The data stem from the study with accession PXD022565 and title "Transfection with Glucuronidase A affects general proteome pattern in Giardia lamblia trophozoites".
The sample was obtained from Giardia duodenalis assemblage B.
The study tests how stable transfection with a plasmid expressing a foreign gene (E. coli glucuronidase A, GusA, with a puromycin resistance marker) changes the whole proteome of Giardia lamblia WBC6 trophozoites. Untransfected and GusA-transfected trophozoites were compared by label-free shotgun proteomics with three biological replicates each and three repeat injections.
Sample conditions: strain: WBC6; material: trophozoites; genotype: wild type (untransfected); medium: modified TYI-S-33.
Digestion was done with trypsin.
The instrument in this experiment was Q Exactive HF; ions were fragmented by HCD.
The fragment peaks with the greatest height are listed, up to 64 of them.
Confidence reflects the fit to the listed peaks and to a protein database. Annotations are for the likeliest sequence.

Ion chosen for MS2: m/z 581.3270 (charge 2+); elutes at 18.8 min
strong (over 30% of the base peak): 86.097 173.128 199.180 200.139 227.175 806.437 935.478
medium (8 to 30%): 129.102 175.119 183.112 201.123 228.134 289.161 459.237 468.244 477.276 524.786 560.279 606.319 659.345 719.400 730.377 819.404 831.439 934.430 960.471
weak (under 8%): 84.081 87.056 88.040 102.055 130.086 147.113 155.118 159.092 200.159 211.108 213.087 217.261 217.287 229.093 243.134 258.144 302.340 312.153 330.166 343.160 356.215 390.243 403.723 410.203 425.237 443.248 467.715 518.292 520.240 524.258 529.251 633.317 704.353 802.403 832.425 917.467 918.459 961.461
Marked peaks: y1 +R at 175.119, y3 +SK at 390.243, y4 +S at 477.276, y5 +E at 606.319, y6 +I at 719.400, y7 +S at 806.437, y7^2+ at 403.723, y8 +E at 935.478, y8^2+ at 468.244, y9^2+ +I at 524.786, b2 +LI at 227.175, b3 +E at 356.215, b4 +S at 443.248, y8-18 at 917.467, y8-17 at 918.459, y8-18^2+ at 459.237, b4-18 at 425.237, a2 at 199.180, SI-28 internal at 173.128, SI-18 internal at 183.112, SI internal at 201.123, IE internal at 243.134, IES-18 internal at 312.153, IES internal at 330.166, Imm-K-17 at 84.081, Imm-L/I at 86.097, Imm-E at 102.055
Likeliest peptide: LIESIESSKR
P(correct): 99%
Competing matches: none found
Calculated monoisotopic mass: 1160.6401 Da | Precursor mass error: -0.6 ppm | Explained intensity: 67% | Backbone bonds with an ion: 8 of 9 | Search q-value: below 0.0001 | Protein: SALP-1/ Assemblin/beta giardin family protein (QR46_1406, A0A132NY22) | Residues: 168-177 | Protein's organism: Giardia duodenalis | Measured neutral mass: 1160.639 Da | Order not shown by the fragments: S8-K9